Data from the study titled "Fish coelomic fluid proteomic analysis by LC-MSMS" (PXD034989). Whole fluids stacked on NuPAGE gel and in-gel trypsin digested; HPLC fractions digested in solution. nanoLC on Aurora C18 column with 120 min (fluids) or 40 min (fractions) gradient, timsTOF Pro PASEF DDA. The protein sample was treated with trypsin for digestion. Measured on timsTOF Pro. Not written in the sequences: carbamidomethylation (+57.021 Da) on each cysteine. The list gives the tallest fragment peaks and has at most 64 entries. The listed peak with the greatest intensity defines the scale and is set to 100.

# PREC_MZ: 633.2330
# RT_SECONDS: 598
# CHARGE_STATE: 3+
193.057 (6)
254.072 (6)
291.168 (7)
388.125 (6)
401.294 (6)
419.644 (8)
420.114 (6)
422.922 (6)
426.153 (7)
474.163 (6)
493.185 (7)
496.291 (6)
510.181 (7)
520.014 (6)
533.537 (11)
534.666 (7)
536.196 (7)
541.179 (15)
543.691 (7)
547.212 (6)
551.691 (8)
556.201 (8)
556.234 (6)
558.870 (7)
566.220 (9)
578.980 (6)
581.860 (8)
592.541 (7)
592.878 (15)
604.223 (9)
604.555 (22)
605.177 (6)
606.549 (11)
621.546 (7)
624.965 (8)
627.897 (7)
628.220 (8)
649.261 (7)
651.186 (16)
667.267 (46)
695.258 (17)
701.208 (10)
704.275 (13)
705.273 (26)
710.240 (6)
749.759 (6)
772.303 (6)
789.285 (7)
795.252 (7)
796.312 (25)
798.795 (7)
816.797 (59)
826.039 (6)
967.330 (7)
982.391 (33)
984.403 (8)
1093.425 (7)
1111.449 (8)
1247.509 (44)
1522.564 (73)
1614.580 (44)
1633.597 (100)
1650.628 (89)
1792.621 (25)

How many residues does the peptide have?
It has 15 residues.

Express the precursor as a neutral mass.
By the relation M = (m/z − 1.00728) × 3, M is 1896.677 Da.

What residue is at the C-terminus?
Lysine, written K.

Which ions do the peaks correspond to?
291.168 = y3, 566.220 = y5, 667.267 = y6, 796.312 = y7, 982.391 = y8, 1247.509 = y10, 704.275 = y11^2, 1522.564 = y12, 1650.628 = y13, 604.223 = y14^3, 651.186 = b5, 551.691 = b8^2, 649.261 = y6-H2O, 1093.425 = y9-NH3, 547.212 = y9-NH3^2, 695.258 = y11-H2O^2, 1633.597 = y13-NH3, 816.797 = y13-H2O^2, 1792.621 = y14-H2O, 795.252 = b12-H2O^2, 426.153 = internal CHQ, 541.179 = internal QDCH

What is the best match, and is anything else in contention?
SCQDCHQWETCDGSK, probability 99%